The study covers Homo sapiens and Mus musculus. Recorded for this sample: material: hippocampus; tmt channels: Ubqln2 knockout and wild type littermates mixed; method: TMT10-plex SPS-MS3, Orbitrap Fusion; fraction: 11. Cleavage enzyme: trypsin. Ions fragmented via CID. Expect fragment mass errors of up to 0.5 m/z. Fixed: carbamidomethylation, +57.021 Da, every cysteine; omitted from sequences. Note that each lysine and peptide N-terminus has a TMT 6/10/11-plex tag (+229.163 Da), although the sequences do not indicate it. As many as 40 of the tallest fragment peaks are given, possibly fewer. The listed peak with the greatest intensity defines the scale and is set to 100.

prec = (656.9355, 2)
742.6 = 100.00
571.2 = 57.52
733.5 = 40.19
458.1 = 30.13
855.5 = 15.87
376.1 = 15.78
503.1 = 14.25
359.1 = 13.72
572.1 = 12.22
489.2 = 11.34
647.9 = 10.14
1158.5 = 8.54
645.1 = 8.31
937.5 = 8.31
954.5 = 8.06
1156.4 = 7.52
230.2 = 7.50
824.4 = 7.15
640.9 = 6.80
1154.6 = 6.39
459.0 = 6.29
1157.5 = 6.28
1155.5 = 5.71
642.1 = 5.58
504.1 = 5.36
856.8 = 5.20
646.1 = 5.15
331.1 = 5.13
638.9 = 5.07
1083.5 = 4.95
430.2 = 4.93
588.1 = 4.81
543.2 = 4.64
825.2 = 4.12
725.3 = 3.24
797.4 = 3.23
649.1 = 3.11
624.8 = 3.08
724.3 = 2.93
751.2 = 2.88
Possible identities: {"EVLPGVIK": "99%"}
Modified residues: only the fixed ones; Molecular formula: C56[13C]8H111N11[15N]2O15; Precursor error: +2.5 ppm; Explained intensity: 66%; Backbone bonds with an ion: 5 of 7; Order taken from the database: P4-V6
Annotated peaks: 742.6 (y(5)), 571.2 (b(3)), 458.1 (b(2)), 855.5 (y(6)), 376.1 (y(1)), 359.1 (b(1)), 572.1 (b(3) M+1), 489.2 (y(2)), 647.9 (parent-18^2), 937.5 (b(7)), 954.5 (y(7)), 824.4 (b(6)), 459.0 (b(2) M+1), 331.1 (a(1)), 430.2 (a(2)), 543.2 (a(3)), 825.2 (b(6) M+1), 724.3 (y(5)-18)